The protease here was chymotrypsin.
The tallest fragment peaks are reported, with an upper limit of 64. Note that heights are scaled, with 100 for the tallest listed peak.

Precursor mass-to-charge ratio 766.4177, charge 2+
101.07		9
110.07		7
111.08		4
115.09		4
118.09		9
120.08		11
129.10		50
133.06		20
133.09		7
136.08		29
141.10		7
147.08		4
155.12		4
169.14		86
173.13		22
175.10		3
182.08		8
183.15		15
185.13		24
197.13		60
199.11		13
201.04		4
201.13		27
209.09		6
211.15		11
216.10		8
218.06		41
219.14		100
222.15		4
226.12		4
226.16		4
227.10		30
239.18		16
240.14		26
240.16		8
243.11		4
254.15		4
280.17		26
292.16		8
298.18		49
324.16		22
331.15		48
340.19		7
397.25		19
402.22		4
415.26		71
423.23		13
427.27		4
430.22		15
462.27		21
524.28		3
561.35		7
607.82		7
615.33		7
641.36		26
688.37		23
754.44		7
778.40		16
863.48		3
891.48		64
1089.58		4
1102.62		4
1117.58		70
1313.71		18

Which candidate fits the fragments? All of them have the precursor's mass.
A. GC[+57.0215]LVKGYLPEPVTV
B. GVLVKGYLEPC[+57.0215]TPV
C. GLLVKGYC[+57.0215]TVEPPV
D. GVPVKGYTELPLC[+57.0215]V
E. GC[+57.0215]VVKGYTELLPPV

The answer is GC[+57.0215]LVKGYLPEPVTV, option A.

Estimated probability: 0.99
Marked peaks: {"219.14": "y2", "169.14": "int. PV-CO", "415.26": "y4", "1117.58": "b10", "891.48": "b8", "197.13": "int. PV", "298.18": "int. PVT", "331.15": "b3", "218.06": "b2", "227.10": "int. PE", "136.08": "immonium Y", "201.13": "y2-H2O", "280.17": "int. PVT-H2O", "641.36": "y6", "324.16": "int. PEP", "462.27": "int. KGYL", "397.25": "y4-H2O", "1313.71": "b12", "778.40": "b7", "183.15": "int. LP-CO", "430.22": "b4", "199.11": "int. PE-CO", "423.23": "int. PEPV", "211.15": "int. LP", "118.09": "y1", "754.44": "y7", "340.19": "int. LPE", "607.82": "b11++", "615.33": "b6", "209.09": "int. PE-H2O", "1102.62": "y10", "402.22": "a4", "1089.58": "a10", "863.48": "a8"}